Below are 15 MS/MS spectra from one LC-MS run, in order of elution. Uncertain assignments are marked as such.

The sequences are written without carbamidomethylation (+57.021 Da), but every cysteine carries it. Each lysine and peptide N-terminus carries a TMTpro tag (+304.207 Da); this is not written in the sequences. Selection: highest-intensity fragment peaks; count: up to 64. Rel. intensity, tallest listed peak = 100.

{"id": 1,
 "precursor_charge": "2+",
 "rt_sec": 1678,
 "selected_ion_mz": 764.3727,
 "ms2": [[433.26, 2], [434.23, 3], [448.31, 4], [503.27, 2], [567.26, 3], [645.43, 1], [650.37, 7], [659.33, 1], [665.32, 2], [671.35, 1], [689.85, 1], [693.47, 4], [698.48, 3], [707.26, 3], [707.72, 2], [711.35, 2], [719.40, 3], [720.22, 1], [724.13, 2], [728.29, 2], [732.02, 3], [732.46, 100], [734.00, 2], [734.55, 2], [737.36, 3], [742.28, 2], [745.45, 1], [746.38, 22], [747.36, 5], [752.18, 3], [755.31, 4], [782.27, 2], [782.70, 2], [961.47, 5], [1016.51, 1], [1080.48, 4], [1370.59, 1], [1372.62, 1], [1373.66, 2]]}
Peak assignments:
y4	448.31
y9	961.47
b2 +M(+15.99)D	567.26
b7	1080.48
precursor-H2O²⁺	755.31
Match: M(+15.99)DAAQQDTTAR (tentative, 60%)
Measured neutral mass: 1526.731 Da

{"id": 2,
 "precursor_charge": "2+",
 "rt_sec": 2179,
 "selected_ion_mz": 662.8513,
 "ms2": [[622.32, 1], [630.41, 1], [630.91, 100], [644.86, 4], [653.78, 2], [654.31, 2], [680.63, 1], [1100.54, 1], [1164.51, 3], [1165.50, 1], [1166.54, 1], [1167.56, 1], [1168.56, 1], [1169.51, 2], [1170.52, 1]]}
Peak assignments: -
Match: NSGAGLM(+15.99)AGAR (tentative, 60%)
Measured neutral mass: 1323.688 Da

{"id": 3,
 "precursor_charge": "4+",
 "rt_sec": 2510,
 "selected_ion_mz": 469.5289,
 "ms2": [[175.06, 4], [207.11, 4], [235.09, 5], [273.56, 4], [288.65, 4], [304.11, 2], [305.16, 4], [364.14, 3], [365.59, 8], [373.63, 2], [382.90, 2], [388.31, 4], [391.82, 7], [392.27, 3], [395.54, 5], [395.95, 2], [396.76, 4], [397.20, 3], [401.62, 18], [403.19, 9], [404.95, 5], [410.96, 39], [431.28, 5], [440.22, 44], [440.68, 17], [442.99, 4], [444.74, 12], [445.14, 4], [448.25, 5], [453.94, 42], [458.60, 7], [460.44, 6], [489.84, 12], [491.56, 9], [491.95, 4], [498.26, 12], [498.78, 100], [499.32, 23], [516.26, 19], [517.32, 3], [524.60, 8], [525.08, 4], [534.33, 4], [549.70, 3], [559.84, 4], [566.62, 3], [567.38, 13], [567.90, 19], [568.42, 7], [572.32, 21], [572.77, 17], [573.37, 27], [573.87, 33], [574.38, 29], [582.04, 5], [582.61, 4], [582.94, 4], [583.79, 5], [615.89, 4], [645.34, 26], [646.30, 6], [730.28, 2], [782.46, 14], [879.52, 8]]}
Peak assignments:
y1 +R	175.06
y2 +E	304.11
y3 +V	403.19
y4 +I	516.26
y5 +E	645.34
y6 +H	782.46
y6²⁺	391.82
y7 +P	879.52
y7²⁺	440.22
b1 +S	392.27
b4²⁺ +ATK	498.78
b6²⁺ +PH	615.89
b6³⁺	410.96
b7³⁺ +E	453.94
b10³⁺ +IVE	567.90
y4-H2O	498.26
y4 isotope	517.32
y5 isotope	646.30
Match: SATKPHEIVER (confident, 99%)
Modifications: only the fixed ones
Chemical formula: C70[13C]14H141N19[15N]4O24
Calculated monoisotopic mass: 1874.0871 Da
Share of listed intensity explained: 49%
Bond coverage: 8 of 10
Protein's organism: Streptomyces formicae
Measured neutral mass: 1874.086 Da
Order not shown by the fragments: A2-K4

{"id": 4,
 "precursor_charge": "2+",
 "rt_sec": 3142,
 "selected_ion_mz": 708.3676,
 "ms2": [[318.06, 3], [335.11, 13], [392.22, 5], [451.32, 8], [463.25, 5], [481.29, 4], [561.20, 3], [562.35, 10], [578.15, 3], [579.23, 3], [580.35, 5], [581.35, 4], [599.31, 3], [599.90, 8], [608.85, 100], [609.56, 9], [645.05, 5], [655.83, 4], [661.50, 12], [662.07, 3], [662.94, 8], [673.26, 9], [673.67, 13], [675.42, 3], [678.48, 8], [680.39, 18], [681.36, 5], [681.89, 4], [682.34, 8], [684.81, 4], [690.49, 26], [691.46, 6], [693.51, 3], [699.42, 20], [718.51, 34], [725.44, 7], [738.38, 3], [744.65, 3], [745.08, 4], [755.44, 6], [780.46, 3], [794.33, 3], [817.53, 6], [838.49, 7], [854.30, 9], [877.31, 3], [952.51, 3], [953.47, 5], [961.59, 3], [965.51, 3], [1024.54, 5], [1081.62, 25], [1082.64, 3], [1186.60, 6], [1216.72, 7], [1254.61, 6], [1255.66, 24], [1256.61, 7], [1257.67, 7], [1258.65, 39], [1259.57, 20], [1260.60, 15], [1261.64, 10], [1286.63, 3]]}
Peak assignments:
y2 +CR	335.11
y4 +NE	578.15
y6 +YL	854.30
y7 +V	953.47
y8 +A	1024.54
b1 +S	392.22
b2 +A	463.25
b3 +V	562.35
b4 +Y	725.44
b5 +L	838.49
b6 +N	952.51
b7 +E	1081.62
y2-NH3	318.06
y4-NH3	561.20
y5-H2O	673.26
precursor-H2O²⁺	699.42
b7 isotope	1082.64
Match: SAVYLNECR (confident, 99%)
Modifications: only the fixed ones
Chemical formula: C54[13C]7H99N15[15N]2O19S
Calculated monoisotopic mass: 1414.7199 Da
Share of listed intensity explained: 22%
Bond coverage: 7 of 8
Measured neutral mass: 1414.721 Da
Order not shown by the fragments: C8-R9

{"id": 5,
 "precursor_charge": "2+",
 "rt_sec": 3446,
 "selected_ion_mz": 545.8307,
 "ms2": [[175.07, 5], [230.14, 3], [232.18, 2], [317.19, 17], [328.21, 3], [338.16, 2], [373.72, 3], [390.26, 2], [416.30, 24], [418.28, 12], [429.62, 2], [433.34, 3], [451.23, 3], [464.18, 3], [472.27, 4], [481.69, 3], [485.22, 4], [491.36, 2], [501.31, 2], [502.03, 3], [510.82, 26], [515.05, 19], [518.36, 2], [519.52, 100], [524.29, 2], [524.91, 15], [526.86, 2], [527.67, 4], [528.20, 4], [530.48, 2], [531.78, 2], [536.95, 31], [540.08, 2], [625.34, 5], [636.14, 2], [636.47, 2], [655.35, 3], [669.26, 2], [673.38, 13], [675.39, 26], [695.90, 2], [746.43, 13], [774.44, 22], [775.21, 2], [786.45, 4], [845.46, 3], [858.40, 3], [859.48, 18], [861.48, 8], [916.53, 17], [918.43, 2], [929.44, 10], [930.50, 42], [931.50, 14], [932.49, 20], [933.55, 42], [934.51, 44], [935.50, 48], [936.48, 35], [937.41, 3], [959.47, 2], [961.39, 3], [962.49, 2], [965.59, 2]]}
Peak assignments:
y1 +R	175.07
y2 +G	232.18
y4 +AL	416.30
y6 +QE	673.38
b1 +L	418.28
b3 +QE	675.39
b4 +A	746.43
b5 +L	859.48
b6 +G	916.53
y6-H2O	655.35
a1	390.26
a2	518.36
precursor-H2O²⁺	536.95
Match: LQEALGR (fairly confident, 95%)
Modifications: only the fixed ones
Chemical formula: C41[13C]7H84N12[15N]2O14
Calculated monoisotopic mass: 1089.6467 Da
Share of listed intensity explained: 23%
Bond coverage: 5 of 6
Protein's organism: Streptomyces formicae
Measured neutral mass: 1089.647 Da
Order not shown by the fragments: Q2-E3

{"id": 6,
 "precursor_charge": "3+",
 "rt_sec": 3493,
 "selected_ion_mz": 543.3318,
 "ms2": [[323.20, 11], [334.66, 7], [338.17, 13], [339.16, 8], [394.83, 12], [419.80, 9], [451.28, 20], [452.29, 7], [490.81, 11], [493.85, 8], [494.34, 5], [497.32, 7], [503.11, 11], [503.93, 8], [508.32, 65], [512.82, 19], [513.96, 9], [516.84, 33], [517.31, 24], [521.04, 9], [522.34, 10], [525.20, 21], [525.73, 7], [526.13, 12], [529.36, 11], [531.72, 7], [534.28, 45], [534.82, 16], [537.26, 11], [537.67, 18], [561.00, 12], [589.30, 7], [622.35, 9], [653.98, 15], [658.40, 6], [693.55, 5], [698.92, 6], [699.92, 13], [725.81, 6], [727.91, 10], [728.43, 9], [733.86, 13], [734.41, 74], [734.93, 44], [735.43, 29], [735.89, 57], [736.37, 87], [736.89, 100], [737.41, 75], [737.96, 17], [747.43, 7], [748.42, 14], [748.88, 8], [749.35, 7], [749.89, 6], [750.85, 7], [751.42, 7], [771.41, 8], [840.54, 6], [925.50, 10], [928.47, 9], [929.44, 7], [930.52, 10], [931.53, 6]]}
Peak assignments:
y1 +K	451.28
y2 +G	508.32
y3 +N	622.35
y4 +A	693.55
y5 +F	840.54
y7²⁺ +VE	534.82
b4²⁺	394.83
b7²⁺ +FAN	561.00
b8²⁺ +G	589.30
precursor-H2O³⁺	537.67
y1 isotope	452.29
Match: VRVEFANGK (fairly confident, 90%)
Modifications: only the fixed ones
Chemical formula: C61[13C]14H124N16[15N]4O19
Calculated monoisotopic mass: 1626.9703 Da
Share of listed intensity explained: 15%
Bond coverage: 6 of 8
Protein's organism: Streptomyces formicae
Measured neutral mass: 1626.974 Da
Order not shown by the fragments: V1-R2, V3-E4

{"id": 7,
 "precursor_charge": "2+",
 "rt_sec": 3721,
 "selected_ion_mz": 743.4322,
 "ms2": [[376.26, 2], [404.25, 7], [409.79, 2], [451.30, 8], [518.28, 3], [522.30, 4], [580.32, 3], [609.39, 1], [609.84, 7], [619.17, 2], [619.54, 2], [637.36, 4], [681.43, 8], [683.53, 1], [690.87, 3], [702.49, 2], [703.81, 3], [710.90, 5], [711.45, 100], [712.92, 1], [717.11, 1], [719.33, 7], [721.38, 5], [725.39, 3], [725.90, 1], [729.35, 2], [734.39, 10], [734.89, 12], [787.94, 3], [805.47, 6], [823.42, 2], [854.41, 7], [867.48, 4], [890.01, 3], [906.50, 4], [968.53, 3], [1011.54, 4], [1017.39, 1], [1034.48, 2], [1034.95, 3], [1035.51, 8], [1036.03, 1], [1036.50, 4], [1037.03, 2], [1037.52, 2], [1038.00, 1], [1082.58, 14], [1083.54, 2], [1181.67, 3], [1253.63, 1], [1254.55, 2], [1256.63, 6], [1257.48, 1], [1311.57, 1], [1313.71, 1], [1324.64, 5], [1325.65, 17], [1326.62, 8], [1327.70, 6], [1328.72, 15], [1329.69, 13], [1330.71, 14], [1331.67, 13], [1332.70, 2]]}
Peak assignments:
y1 +K	451.30
y2 +E	580.32
y3 +T	681.43
y4 +W	867.48
y5 +T	968.53
y6 +N	1082.58
b1 +V	404.25
b2 +N	518.28
b4 +TW	805.47
b5 +T	906.50
b6 +E	1035.51
precursor-H2O²⁺	734.39
y6 isotope	1083.54
Match: VNTWTEK (confident, 99%)
Modifications: only the fixed ones
Chemical formula: C55[13C]14H110N12[15N]4O19
Calculated monoisotopic mass: 1484.8484 Da
Share of listed intensity explained: 20%
Bond coverage: 6 of 6
Protein's organism: Streptomyces formicae
Measured neutral mass: 1484.850 Da
Order not shown by the fragments: none

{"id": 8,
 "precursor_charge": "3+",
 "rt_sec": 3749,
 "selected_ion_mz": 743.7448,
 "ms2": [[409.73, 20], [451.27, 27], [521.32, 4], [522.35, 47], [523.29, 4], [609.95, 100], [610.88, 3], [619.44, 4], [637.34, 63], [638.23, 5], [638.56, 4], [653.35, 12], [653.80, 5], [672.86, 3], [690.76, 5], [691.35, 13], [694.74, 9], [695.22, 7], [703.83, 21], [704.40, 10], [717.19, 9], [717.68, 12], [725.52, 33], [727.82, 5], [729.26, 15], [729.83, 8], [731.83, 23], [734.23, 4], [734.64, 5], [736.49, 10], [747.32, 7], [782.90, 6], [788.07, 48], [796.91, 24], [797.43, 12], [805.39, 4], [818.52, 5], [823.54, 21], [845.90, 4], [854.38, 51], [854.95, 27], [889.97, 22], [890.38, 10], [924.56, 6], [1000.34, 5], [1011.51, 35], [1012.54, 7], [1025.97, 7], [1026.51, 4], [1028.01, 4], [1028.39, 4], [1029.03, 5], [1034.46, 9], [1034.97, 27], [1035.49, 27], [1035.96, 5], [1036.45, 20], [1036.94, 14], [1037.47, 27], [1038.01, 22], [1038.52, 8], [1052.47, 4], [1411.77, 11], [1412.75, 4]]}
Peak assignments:
y1 +K	451.27
y2 +A	522.35
y3 +D	637.34
y4 +V	736.49
y5 +S	823.54
y6 +T	924.56
y7 +S	1011.51
y11	1411.77
b4	818.52
b4²⁺	409.73
b8²⁺	609.95
b9²⁺ +S	653.35
b10²⁺ +T	703.83
b11²⁺ +S	747.32
b12²⁺ +V	796.91
b13²⁺ +D	854.38
y3-H2O	619.44
y5-H2O	805.39
b12-H2O²⁺	788.07
y2 isotope	523.29
y3 isotope	638.23
y7 isotope	1012.54
y11 isotope	1412.75
Match: ERLDALTDSTSVDAK (confident, 99%)
Modifications: only the fixed ones
Chemical formula: C82[13C]14H163N21[15N]4O34
Calculated monoisotopic mass: 2228.2145 Da
Share of listed intensity explained: 54%
Bond coverage: 8 of 14
Protein's organism: Streptomyces formicae
Measured neutral mass: 2228.213 Da
Order not shown by the fragments: E1-D4, A5-D8

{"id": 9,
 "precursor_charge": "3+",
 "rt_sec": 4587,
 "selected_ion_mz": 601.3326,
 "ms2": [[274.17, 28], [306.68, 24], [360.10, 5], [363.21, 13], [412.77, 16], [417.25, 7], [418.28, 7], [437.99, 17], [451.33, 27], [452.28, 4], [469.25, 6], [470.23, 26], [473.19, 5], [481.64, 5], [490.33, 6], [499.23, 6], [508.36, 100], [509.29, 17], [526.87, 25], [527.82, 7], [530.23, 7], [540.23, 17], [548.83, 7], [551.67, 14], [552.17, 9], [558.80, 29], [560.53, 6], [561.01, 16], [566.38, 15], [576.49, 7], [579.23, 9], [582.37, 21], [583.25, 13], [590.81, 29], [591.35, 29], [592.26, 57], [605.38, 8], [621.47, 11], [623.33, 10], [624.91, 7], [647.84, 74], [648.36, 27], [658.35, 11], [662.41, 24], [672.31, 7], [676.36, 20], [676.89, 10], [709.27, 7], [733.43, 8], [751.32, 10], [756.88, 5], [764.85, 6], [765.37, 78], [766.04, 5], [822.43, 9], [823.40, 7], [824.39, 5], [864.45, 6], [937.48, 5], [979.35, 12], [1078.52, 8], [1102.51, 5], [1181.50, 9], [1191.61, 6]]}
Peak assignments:
y1 +K	451.33
y2 +G	508.36
y3 +L	621.47
b3 +FEQ	709.27
b4 +I	822.43
b5 +D	937.48
b5²⁺	469.25
b6²⁺ +D	526.87
b7 +E	1181.50
b7²⁺	591.35
b8²⁺ +L	647.84
y2-H2O	490.33
y4-NH3	733.43
b7-H2O²⁺	582.37
y2 isotope	509.29
Match: FEQIDDELGK (fairly confident, 90%)
Modifications: only the fixed ones
Chemical formula: C68[13C]14H130N14[15N]4O26
Calculated monoisotopic mass: 1800.9755 Da
Share of listed intensity explained: 34%
Bond coverage: 7 of 9
Protein's organism: Streptomyces formicae
Measured neutral mass: 1800.976 Da
Order not shown by the fragments: F1-Q3

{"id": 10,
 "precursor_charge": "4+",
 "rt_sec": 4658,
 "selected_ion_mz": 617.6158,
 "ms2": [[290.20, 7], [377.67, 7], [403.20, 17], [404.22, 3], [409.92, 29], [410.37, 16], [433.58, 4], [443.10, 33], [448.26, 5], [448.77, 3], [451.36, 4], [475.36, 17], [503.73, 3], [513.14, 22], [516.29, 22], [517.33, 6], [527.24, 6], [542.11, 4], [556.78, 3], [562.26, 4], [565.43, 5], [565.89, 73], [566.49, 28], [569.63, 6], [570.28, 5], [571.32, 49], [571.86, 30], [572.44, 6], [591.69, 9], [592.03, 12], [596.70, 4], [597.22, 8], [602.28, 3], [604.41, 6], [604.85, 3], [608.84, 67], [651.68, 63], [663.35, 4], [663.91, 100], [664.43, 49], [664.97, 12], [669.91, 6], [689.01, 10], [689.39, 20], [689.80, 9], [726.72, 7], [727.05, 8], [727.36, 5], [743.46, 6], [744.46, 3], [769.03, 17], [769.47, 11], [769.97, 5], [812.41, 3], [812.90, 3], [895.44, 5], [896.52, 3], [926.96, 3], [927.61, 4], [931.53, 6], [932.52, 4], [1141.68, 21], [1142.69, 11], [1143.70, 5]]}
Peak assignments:
y2 +DR	290.20
y3 +L	403.20
y4 +L	516.29
y6 +QV	743.46
y8 +ST	931.53
y10 +PI	1141.68
y10²⁺	571.32
b4²⁺	565.89
b6²⁺ +PV	663.91
b8²⁺ +PI	769.03
y3 isotope	404.22
y4 isotope	517.33
y6 isotope	744.46
y8 isotope	932.52
y10 isotope	1142.69
Match: TYEKPVPISTQVLLDR (confident, 99%)
Modifications: only the fixed ones
Chemical formula: C100[13C]14H189N23[15N]4O32
Calculated monoisotopic mass: 2466.4343 Da
Share of listed intensity explained: 37%
Bond coverage: 7 of 15
Protein's organism: Streptomyces formicae
Measured neutral mass: 2466.434 Da
Order not shown by the fragments: T1-K4, P5-V6, P7-I8, S9-T10, Q11-V12, D15-R16

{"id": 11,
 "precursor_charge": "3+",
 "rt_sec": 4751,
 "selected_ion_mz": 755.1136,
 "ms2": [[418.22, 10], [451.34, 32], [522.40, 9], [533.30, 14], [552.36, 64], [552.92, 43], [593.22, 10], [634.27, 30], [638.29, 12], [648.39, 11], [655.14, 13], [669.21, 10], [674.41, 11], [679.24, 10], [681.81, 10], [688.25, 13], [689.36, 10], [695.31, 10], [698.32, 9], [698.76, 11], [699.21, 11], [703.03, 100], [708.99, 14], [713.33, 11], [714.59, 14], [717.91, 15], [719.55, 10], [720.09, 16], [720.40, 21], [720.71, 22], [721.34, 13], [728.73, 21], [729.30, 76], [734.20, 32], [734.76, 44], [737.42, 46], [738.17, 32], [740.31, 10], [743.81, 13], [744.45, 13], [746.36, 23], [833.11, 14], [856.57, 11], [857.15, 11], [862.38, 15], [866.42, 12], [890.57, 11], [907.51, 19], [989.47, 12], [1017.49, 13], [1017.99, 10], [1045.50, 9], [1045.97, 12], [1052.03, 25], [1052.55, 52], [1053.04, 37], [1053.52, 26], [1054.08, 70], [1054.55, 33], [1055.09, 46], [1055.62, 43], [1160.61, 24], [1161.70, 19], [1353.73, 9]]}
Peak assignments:
y1 +K	451.34
y4²⁺ +GYK	552.36
y6²⁺ +GD	638.29
y7²⁺ +V	688.25
b1 +L	418.22
b2 +D	533.30
b7	1045.50
b8 +D	1160.61
b8 isotope	1161.70
Match: LDVAWVGDGYKK (confident, 99%)
Modifications: only the fixed ones
Chemical formula: C87[13C]21H170N18[15N]6O27
Calculated monoisotopic mass: 2262.3194 Da
Share of listed intensity explained: 14%
Bond coverage: 7 of 11
Protein's organism: Streptomyces formicae
Measured neutral mass: 2262.319 Da
Order not shown by the fragments: V3-W5, G9-K11

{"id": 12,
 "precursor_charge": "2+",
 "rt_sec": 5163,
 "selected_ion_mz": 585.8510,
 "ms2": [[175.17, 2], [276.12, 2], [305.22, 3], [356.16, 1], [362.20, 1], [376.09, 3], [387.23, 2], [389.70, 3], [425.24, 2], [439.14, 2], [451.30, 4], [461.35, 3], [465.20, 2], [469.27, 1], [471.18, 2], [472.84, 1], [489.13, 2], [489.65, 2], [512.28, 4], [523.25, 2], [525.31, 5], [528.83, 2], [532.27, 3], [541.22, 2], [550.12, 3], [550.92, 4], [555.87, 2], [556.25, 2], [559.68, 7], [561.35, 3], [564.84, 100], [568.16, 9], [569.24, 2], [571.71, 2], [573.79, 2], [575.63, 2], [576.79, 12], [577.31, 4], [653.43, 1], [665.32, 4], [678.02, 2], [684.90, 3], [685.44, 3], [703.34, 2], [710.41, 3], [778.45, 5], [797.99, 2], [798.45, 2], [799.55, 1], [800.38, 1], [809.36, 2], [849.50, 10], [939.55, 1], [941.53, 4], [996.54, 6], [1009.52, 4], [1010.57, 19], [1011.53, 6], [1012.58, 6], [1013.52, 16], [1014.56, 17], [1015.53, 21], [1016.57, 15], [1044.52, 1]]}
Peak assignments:
y6	710.41
b2 +GV	461.35
b4 +FG	665.32
b5 +L	778.45
b6 +A	849.50
b7 +F	996.54
y2-NH3	305.22
y3-NH3	376.09
precursor-H2O²⁺	576.79
Match: GVFGLAFR (fairly confident, 90%)
Modifications: only the fixed ones
Chemical formula: C50[13C]7H88N12[15N]2O12
Calculated monoisotopic mass: 1169.6882 Da
Share of listed intensity explained: 14%
Bond coverage: 5 of 7
Protein's organism: Streptomyces formicae
Measured neutral mass: 1169.687 Da
Order not shown by the fragments: G1-V2, F3-G4

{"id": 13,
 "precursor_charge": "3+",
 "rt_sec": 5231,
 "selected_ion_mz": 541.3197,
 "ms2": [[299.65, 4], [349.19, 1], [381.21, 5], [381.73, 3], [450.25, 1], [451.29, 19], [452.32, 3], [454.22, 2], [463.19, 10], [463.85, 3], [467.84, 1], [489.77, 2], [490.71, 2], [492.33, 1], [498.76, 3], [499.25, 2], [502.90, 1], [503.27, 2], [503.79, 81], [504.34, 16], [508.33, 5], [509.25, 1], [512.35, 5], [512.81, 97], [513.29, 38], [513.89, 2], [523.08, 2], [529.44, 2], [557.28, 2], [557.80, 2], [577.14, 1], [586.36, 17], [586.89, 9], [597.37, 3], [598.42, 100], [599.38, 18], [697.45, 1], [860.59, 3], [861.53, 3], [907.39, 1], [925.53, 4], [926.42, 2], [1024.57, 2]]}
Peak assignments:
y1 +K	451.29
y2 +F	598.42
y2²⁺	299.65
b6	925.53
b6²⁺	463.19
b7²⁺ +V	512.81
b8²⁺ +F	586.36
b6-H2O²⁺	454.22
b7-H2O²⁺	503.79
y1 isotope	452.32
y2 isotope	599.38
b6 isotope	926.42
Match: LSGFDTVFK (fairly confident, 90%)
Modifications: only the fixed ones
Chemical formula: C64[13C]14H122N12[15N]4O20
Calculated monoisotopic mass: 1620.9372 Da
Share of listed intensity explained: 74%
Bond coverage: 3 of 8
Measured neutral mass: 1620.937 Da
Order not shown by the fragments: L1-T6

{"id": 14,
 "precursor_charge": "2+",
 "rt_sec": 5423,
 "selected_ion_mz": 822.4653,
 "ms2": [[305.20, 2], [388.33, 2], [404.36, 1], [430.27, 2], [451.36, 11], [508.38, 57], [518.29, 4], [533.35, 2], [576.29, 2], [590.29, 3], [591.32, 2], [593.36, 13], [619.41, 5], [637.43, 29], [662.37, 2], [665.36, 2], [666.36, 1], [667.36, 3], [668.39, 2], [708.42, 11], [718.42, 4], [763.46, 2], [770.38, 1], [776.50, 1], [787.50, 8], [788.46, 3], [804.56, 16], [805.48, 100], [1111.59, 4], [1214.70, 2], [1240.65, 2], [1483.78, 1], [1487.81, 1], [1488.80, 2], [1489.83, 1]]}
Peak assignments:
y4	430.27
y11	1111.59
y12 +E	1240.65
b2 +VE	533.35
b9	1214.70
Match: VEPGEGLLDALAR (fairly confident, 90%)
Modifications: only the fixed ones
Chemical formula: C66[13C]7H123N17[15N]2O23
Calculated monoisotopic mass: 1642.9215 Da
Share of listed intensity explained: 4%
Bond coverage: 3 of 12
Protein's organism: Streptomyces formicae
Measured neutral mass: 1642.916 Da
Order not shown by the fragments: P3-D9, A10-R13

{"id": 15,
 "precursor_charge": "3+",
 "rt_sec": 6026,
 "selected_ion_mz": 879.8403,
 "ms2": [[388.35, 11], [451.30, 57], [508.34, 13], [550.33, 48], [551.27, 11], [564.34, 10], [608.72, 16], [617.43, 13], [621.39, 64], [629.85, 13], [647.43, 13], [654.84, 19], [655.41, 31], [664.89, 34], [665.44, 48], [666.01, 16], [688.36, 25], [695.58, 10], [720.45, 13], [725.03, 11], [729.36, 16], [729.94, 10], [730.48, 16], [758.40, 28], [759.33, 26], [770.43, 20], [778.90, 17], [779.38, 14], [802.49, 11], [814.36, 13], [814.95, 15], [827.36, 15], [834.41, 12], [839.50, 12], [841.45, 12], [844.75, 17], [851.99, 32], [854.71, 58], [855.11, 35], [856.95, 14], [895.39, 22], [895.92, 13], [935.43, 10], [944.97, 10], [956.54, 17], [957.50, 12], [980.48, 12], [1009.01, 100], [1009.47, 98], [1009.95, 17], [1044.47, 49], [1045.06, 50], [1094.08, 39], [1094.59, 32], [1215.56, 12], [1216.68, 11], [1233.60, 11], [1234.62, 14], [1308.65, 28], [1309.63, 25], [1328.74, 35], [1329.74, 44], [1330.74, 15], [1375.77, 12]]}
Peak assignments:
y1 +K	451.30
y2 +V	550.33
y3 +A	621.39
y4 +V	720.45
y6 +SQ	935.43
b3 +NVV	617.43
b10	1375.77
b10²⁺	688.36
b12²⁺ +LD	802.49
b13²⁺ +V	851.99
b14²⁺ +S	895.39
b16²⁺ +QV	1009.01
b17²⁺ +A	1045.06
b18²⁺ +V	1094.08
b9-H2O²⁺	629.85
y2 isotope	551.27
Match: NVVISDWTGVLDVSQVAVK (fairly confident, 90%)
Modifications: only the fixed ones
Chemical formula: C107[13C]14H199N25[15N]4O35
Calculated monoisotopic mass: 2636.5034 Da
Share of listed intensity explained: 33%
Bond coverage: 9 of 18
Measured neutral mass: 2636.499 Da
Order not shown by the fragments: N1-V3, I4-V10, L11-D12

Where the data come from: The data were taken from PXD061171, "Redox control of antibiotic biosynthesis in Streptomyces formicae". The sample was prepared from Streptomyces formicae. Experimental condition: material: whole-cell biomass; medium: SFM agar; time: 5 days growth. enzyme=trypsin. MS2 spectra: CID, acquired on Orbitrap Eclipse. Low-resolution MS/MS; allow 0.5 m/z on fragment masses.